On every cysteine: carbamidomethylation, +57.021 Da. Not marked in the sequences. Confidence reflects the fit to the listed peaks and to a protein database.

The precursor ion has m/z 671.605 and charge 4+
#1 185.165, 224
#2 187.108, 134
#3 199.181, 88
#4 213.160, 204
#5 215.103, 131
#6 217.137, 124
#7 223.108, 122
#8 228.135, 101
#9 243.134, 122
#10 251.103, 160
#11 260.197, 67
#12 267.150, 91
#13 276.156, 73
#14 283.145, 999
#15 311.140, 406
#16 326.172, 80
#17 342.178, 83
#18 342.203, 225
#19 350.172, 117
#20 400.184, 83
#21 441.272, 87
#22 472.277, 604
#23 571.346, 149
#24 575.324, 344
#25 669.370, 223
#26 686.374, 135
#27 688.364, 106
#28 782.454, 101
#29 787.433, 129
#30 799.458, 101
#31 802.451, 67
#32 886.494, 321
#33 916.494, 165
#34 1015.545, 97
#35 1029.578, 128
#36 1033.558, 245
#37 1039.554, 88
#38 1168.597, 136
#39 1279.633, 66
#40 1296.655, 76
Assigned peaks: 185.165 -> a2; 213.160 -> b2; 342.203 -> b3; 350.172 -> internal-VSY; 400.184 -> internal-LGND; 441.272 -> b4; 669.370 -> y7; 782.454 -> y8; 1039.554 -> y10; 1168.597 -> y11; 1279.633 -> y12-NH3; 1296.655 -> y12
Peptide matches: {"VLEVLGNDVSYVVQEEQLGTGHAVK": "90%"}
Modifications: none
Chemical formula: C118H191N31O40
Bonds covered: 8 of 24
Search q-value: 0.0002
Precursor neutral mass: 2682.391 Da
Residues the ladder does not order: V1-L2, L5-V13, E16-Q17, G19-K25
Probably co-isolated: FYFSIDVPVEK, 2+, precursor 672.35. Ions: 276.156 -> y2; 311.140 -> b2; 472.277 -> y4; 571.346 -> y5; 686.374 -> y6; 799.458 -> y7; 886.494 -> y8; 1033.558 -> y9

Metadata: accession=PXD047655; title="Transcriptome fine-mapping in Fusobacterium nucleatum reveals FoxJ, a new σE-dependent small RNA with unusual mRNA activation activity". Species sampled: Fusobacterium nucleatum subsp. nucleatum ATCC 23726. Proteolytic enzyme: trypsin. Setup: Orbitrap Fusion, HCD.